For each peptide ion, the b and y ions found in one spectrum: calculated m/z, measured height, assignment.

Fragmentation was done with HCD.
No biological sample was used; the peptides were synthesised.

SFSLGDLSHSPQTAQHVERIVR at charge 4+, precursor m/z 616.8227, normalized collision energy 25
175.119  1 <y1>
235.108  11 <b2>
272.190  1 <y4(2+)>
322.140  5 <b3>
435.224  1 <b4>
472.727  1 <b9(2+)>
478.604  1 <y12(3+)>
507.615  1 <y13(3+)>
553.301  2 <y14(3+)>
582.312  3 <y15(3+)>
604.847  1 <y10(2+)>
620.006  4 <y16(3+)>
658.349  5 <y17(3+)>
668.876  1 <y11(2+)>
677.356  44 <y18(3+)>
715.050  17 <y19(3+)>
717.402  5 <y12(2+)>
744.061  100 <y20(3+)>
760.918  3 <y13(2+)>
793.084  1 <y21(3+)>
829.448  2 <y14(2+)>
872.964  3 <y15(2+)>
929.506  1 <y16(2+)>
1015.530  1 <y18(2+)>

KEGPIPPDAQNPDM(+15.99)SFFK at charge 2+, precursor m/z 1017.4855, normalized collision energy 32
147.113  6 <y1>
258.145  16 <b2>
294.181  8 <y2>
441.250  4 <y3>
525.303  100 <b5>
528.282  7 <y4>
622.356  6 <b6>
675.317  9 <y5>
755.338  45 <y13(2+)>
834.436  27 <b8>
887.397  24 <y7>
888.917  6 <y16(2+)>
1001.440  18 <y8>
1200.535  6 <y10>
1359.654  8 <b13>
1509.668  47 <y13>

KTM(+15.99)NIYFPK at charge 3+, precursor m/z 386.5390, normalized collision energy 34
147.113  26 <y1>
189.096  3 <b3(2+)>
230.150  4 <b2>
244.166  100 <y2>
246.118  1 <b4(2+)>
377.185  9 <b3>
391.234  23 <y3>
491.228  21 <b4>
554.297  15 <y4>
604.312  4 <b5>

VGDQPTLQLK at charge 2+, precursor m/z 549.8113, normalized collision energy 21
147.113  8 <y1>
157.097  7 <b2>
260.197  8 <y2>
272.124  11 <b3>
350.224  2 <y6(2+)>
388.255  6 <y3>
400.183  48 <b4>
414.253  6 <y7(2+)>
471.766  11 <y8(2+)>
497.235  1 <b5>
500.277  7 <y9(2+)>
501.340  4 <y4>
598.283  1 <b6>
602.387  4 <y5>
699.440  100 <y6>
711.367  3 <b7>
827.499  5 <y7>
839.426  4 <b8>
942.525  8 <y8>
952.510  5 <b9>
999.547  17 <y9>